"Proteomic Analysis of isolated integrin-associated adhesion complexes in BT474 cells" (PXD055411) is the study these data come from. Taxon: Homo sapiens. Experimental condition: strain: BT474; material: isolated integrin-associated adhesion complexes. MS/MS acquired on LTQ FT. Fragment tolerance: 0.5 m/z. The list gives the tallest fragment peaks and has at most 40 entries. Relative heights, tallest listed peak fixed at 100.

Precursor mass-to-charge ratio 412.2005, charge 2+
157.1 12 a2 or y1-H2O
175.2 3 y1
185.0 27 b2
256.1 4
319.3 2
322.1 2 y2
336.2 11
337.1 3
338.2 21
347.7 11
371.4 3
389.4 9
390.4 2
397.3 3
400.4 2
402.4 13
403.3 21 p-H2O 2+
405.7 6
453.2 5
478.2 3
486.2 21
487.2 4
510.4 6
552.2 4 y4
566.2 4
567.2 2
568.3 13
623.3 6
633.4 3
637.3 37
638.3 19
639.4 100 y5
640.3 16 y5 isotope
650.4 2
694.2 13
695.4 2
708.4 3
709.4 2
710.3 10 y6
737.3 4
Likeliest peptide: LASDDFR
Confidence: moderate, 70%
Could also be: AP(+15.99)SVDYR [very weak, 10%]
The evidence is split between these peptides.
Observed mass: 822.386 Da